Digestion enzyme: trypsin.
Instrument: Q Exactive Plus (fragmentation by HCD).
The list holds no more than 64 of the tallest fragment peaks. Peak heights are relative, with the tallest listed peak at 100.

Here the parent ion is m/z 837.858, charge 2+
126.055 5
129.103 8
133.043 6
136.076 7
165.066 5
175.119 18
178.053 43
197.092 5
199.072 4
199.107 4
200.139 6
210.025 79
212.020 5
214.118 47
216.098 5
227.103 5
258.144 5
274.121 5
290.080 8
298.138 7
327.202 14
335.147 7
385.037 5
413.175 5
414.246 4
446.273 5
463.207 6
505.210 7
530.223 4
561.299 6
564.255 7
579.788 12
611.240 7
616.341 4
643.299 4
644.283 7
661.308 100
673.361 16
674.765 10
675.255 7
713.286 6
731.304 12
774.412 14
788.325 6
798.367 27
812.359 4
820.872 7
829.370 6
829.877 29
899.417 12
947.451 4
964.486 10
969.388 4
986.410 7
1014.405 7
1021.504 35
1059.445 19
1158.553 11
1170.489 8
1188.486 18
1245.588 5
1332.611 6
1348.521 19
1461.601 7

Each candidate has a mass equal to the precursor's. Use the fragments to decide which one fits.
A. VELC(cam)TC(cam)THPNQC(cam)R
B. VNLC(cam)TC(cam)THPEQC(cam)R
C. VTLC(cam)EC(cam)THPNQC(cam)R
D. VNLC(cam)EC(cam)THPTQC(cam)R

The answer is D, VNLC(cam)EC(cam)THPTQC(cam)R. Count the b and y ions that match: 4 for A, 12 for B, 4 for C and 18 for D.

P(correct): 99%
Fragment ions: {"imm(C(cam))": 133.04, "y1": 175.12, "b2-NH3": 197.09, "internal PT": 199.11, "b2": 214.12, "internal LC(cam)": 274.12, "internal C(cam)E": 290.08, "b3": 327.20, "y2": 335.15, "y3": 463.21, "y8(2+)": 530.22, "y4": 564.26, "y5-H2O": 643.30, "y5-NH3": 644.28, "y5": 661.31, "y10(2+)": 674.77, "y11(2+)": 731.30, "y12(2+)": 788.33, "y6": 798.37, "y7": 899.42, "a8": 986.41, "b8": 1014.41, "y8": 1059.45, "y9": 1188.49, "y10": 1348.52, "y11": 1461.60}